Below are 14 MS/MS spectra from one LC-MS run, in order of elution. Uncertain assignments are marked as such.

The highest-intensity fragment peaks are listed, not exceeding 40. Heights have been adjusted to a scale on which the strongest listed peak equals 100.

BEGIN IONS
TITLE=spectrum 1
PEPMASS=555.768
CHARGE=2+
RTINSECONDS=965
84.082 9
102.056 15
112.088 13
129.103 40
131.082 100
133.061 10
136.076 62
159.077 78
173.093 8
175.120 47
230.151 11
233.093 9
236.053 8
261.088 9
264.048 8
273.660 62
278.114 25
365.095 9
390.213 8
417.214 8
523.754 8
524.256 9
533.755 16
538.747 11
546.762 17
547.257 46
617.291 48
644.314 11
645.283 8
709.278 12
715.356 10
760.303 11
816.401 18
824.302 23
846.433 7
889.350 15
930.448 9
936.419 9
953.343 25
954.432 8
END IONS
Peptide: YNTADRTNR
How sure: moderate, 80%
Fragment assignments: y1 (175.120) | y3 (390.213) | y4(2+) (273.660) | y7(2+) (417.214) | b2 (278.114) | b8 (936.419) | y5-NH3 (644.314) | y6-NH3 (715.356) | y7-NH3 (816.401) | y8-NH3 (930.448) | b2-NH3 (261.088) | precursor-H2O(2+) (546.762) | precursor-NH3(2+) (547.257) | R-NH3 immonium (112.088) | Y immonium (136.076)

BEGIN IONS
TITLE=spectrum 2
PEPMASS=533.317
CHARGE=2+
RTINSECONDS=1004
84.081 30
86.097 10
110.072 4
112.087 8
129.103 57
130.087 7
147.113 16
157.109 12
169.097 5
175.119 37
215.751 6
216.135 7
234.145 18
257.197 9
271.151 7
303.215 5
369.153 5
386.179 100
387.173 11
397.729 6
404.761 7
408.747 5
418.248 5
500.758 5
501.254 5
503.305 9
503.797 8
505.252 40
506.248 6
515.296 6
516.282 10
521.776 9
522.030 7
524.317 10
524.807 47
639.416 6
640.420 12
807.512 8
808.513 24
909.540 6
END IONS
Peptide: RAVELKHGR
How sure: very low, 25%
Fragment assignments: y1 (175.119) | y8 (909.540) | y1-H2O (157.109) | b7-H2O(2+) (408.747) | precursor-H2O(2+) (524.317) | precursor-NH3(2+) (524.807) | K-NH3 immonium (84.081) | L/I immonium (86.097) | H immonium (110.072) | R-NH3 immonium (112.087)

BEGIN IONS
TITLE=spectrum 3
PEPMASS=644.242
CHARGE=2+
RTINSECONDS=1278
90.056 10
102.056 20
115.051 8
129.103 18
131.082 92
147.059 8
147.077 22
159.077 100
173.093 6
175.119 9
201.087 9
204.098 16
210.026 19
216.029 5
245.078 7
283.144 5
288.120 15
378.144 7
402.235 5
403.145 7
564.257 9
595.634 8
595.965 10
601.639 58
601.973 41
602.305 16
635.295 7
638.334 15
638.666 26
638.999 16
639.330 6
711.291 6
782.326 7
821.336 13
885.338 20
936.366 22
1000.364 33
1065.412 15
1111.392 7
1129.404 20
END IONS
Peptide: unassigned

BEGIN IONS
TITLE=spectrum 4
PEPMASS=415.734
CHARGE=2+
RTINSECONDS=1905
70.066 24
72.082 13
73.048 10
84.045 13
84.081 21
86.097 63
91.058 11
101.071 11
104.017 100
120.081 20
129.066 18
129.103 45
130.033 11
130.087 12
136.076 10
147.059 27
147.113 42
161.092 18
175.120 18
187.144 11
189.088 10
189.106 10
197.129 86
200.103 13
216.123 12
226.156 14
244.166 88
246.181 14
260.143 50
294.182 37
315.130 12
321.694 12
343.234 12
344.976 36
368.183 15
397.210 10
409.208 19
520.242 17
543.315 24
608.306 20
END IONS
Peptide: TSPLADVK
How sure: low, 45%
Fragment assignments: y1 (147.113) | y2 (246.181) | y6(2+) (321.694) | b2 (189.088) | y1-H2O (129.103) | y1-NH3 (130.087) | a2 (161.092) | int PLAD (397.210) | P immonium (70.066) | V immonium (72.082) | K-NH3 immonium (84.081) | L/I immonium (86.097)

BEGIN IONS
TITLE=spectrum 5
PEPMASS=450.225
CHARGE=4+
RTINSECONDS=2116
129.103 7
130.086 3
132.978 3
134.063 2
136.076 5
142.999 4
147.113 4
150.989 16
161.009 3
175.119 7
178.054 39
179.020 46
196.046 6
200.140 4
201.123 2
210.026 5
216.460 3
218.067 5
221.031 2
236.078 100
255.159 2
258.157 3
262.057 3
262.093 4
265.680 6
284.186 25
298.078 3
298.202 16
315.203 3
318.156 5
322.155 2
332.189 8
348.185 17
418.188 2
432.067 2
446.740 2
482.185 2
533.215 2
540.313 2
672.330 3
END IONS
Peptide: no confident match

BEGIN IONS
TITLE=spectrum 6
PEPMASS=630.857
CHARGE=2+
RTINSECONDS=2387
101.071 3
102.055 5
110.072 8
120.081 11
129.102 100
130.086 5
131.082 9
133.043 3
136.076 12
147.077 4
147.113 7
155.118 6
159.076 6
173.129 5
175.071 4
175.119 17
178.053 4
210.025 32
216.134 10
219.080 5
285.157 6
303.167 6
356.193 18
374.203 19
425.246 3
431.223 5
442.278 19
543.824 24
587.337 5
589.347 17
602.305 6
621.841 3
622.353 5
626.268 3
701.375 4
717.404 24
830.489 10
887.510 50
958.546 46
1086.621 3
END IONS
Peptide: SSKAGLQFPVAR
How sure: very high, 99%
Formula: C56H93N17O16; From protein: Histone H2A (Esi_0298_0026, D7FVQ5); Position in protein: 68-79; Residues the ladder does not order: P9-A11
Fragment assignments: y1 (175.119) | y4 (442.278) | y5 (589.347) | y6 (717.404) | y7 (830.489) | y8 (887.510) | y9 (958.546) | y10(2+) (543.824) | y11(2+) (587.337) | b2 (175.071) | b3 (303.167) | b4 (374.203) | b5 (431.223) | y4-NH3 (425.246) | b3-H2O (285.157) | b4-H2O (356.193) | a2 (147.077) | int SK (216.134) | Q immonium (101.071) | F immonium (120.081)

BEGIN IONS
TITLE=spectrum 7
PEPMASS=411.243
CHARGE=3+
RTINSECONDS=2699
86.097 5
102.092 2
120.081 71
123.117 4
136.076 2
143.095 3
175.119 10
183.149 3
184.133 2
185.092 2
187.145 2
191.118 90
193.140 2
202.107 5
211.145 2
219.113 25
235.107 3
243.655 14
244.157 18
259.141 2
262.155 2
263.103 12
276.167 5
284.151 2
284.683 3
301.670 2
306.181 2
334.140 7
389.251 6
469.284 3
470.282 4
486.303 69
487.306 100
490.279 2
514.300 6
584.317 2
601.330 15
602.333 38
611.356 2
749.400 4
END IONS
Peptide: AIHSVLPPIER
How sure: low, 45%
Fragment assignments: y1 (175.119) | y4 (514.300) | y5 (611.356) | y5(2+) (306.181) | b5-H2O (490.279) | L/I immonium (86.097)

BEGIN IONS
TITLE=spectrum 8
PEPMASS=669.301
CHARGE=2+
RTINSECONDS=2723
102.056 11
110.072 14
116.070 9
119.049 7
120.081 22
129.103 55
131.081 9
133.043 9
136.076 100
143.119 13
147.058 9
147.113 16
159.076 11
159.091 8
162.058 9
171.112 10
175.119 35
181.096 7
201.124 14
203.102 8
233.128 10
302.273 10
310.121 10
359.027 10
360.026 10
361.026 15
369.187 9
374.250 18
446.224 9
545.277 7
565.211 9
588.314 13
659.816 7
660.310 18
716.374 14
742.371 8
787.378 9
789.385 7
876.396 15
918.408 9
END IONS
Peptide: none found

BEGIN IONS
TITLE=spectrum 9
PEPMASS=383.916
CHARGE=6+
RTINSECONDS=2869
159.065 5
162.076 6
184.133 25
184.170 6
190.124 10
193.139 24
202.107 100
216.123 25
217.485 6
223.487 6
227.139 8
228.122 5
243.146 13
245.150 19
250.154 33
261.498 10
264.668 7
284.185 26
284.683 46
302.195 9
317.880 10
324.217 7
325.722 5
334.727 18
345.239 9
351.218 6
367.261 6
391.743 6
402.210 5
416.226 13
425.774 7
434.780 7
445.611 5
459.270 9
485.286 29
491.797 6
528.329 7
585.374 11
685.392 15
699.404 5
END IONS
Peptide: no reliable match

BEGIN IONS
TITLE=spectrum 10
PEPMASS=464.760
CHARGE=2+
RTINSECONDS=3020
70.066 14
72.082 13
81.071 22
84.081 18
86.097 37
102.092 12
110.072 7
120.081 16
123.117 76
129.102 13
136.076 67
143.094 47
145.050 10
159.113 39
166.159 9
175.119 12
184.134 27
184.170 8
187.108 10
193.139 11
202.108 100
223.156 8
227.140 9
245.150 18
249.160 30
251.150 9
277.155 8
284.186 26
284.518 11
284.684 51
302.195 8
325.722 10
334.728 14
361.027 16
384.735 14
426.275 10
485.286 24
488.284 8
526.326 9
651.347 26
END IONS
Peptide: unassigned

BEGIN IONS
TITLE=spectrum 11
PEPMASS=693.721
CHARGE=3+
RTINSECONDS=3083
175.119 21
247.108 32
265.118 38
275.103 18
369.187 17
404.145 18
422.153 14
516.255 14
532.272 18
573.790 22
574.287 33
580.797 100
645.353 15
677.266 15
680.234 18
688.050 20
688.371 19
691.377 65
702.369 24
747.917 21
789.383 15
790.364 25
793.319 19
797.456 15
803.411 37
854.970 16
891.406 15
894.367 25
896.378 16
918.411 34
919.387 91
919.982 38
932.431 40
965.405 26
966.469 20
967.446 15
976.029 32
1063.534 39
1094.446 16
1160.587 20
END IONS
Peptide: KLEDVIPSTHTTSVPVVSR(+14.02)
How sure: low, 50%
Fragment assignments: y13(2+) (691.377) | y14(2+) (747.917) | y15(2+) (797.456) | y16(2+) (854.970) | y18(2+) (976.029) | precursor-NH3(3+) (688.050)

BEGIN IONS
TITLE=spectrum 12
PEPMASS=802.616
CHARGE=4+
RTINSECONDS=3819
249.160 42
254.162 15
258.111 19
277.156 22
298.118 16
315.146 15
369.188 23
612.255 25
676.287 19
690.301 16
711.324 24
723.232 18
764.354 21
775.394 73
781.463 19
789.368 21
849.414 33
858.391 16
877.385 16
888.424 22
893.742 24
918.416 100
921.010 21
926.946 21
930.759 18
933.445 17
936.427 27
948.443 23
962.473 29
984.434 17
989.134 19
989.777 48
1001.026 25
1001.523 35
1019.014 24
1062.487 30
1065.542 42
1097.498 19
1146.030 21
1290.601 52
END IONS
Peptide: unknown

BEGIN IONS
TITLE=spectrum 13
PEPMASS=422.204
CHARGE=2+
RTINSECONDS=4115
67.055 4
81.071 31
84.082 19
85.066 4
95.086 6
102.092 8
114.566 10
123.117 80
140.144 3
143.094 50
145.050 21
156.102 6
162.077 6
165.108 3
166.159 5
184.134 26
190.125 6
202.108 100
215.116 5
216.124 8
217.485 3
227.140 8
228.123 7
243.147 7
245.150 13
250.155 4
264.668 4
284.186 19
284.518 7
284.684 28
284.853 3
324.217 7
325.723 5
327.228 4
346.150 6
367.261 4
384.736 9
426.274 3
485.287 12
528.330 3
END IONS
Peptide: none found

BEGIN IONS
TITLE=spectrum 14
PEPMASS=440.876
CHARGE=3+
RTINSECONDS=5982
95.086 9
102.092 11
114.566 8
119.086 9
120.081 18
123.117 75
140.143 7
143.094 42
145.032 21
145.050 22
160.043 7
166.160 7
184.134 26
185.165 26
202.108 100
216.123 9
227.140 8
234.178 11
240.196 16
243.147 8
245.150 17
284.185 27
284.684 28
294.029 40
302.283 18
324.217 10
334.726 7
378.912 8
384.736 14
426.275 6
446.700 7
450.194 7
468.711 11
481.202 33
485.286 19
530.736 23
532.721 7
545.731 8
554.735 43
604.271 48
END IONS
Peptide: unidentified

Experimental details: Sample organism: Ectocarpus siliculosus. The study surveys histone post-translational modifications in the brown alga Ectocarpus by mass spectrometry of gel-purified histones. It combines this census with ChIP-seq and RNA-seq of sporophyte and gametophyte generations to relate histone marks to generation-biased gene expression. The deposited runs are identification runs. Histones acid-extracted from isolated nuclei, TCA-precipitated, separated on 14% SDS-PAGE; bands excised and digested with trypsin/LysC (or chymotrypsin, ArgC, elastase); nanoLC-MS/MS on Q Exactive HF-X or TripleTOF 6600, Mascot search. Recorded for this sample: strain: Ec32; material: histones from isolated nuclei; extract: acid-extracted histones, SDS-PAGE gel band, protease digest. The protease used was trypsin. Acquired on Q Exactive HF-X with HCD.